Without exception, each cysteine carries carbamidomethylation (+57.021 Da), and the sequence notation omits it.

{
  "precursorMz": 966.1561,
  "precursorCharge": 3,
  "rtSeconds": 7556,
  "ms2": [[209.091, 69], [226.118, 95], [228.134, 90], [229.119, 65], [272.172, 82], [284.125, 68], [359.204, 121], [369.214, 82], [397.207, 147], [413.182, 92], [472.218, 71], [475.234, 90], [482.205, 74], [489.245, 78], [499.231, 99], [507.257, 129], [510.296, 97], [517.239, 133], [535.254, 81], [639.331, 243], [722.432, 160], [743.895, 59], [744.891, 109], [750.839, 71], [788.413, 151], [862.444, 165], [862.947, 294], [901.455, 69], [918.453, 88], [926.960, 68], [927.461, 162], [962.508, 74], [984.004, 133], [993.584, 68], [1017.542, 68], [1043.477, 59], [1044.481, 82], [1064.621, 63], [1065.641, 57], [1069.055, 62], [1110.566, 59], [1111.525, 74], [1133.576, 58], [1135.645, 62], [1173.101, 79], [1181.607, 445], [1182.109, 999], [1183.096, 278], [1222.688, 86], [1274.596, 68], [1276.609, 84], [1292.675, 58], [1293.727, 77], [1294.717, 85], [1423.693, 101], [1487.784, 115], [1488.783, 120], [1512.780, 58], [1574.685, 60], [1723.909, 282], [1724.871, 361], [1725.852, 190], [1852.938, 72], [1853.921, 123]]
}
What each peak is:
y(2) +PR	272.172
y(3) +S	359.204
y(6) +HLL	722.432
y(9) +SAL	993.584
y(10) +A	1064.621
y(12) +SA	1222.688
y(13) +A	1293.727
y(17)++	862.444
y(18) +E	1852.938
y(18)++	926.960
y(23)++	1181.607
b(6)	535.254
y(4)-NH3++	228.134
y(18)-NH3++	918.453
y(23)-NH3++	1173.101
b(6)-H2O	517.239
a(6)	507.257
internal PEG	284.125
internal PEGL	397.207
internal PEGLI	510.296
internal PEGLIE	639.331
y(17)++ M+1	862.947
y(23)++ M+1	1182.109
Proposed sequence: GFGSSVPEGLIEPDSMASAASALHLLSPR (strong, 90%)
Modifications: none
Precursor mass error: +1.0 ppm
Explained intensity: 48%
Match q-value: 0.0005
Order not shown by the fragments: G1-V6, P7-I11, P13-M16, S18-A19, S21-L23, H24-L26, P28-R29

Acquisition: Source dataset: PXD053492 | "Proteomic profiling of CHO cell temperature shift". Source species: Cricetulus griseus. The sample: strain: CHO-K1 (monoclonal antibody producing); material: cells; medium: SFM-II; treatment: temperature shift to 31 °C. Proteolysis was carried out with trypsin. Tandem mass spectra were obtained on Orbitrap Eclipse by means of HCD fragmentation.